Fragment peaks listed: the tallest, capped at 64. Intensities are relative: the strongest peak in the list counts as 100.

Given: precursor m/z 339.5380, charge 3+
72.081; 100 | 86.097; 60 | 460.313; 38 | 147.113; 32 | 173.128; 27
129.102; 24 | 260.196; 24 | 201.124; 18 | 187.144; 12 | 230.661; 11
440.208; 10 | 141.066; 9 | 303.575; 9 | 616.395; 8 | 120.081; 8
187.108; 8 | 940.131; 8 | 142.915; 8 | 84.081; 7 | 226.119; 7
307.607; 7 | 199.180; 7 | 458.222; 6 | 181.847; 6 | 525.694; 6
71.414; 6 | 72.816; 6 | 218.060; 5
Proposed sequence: ADTIGVSLIK
P(correct): 0.99
Mods: none; Molecular formula: C45H81N11O15; Precursor mass error: +0.8 ppm; Matched intensity: 81%; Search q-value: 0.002; Protein: Glycerol-3-phosphate dehydrogenase [NAD(+)], cytoplasmic (GPD1, Q5EA88); Observed mass: 1015.592 Da; Order not fixed by the main ion series: A1-I4
Peak annotations:
72.081; 100 <imm(V)> | 86.097; 60 <imm(L/I)> | 460.313; 38 <y4+> | 147.113; 32 <y1+> | 173.128; 27 <SL-CO internal>
129.102; 24 <y1-H2O+> | 260.196; 24 <y2+> | 201.124; 18 <SL internal> | 187.144; 12 <y3++> | 230.661; 11 <y4++>
440.208; 10 <b5-H2O+> | 141.066; 9 <?> | 303.575; 9 <?> | 616.395; 8 <y6+> | 120.081; 8 <?>
187.108; 8 <VS internal> | 940.131; 8 <?> | 142.915; 8 <?> | 84.081; 7 <imm(K-NH3)> | 226.119; 7 <?>
307.607; 7 <?> | 199.180; 7 <?> | 458.222; 6 <b5+> | 181.847; 6 <?> | 525.694; 6 <?>
71.414; 6 <?> | 72.816; 6 <?> | 218.060; 5 <?>

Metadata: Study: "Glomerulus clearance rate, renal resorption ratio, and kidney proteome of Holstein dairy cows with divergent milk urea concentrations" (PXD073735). The sample derives from Bos taurus. Digest: trypsin. Mass spectrometer: Q Exactive HF.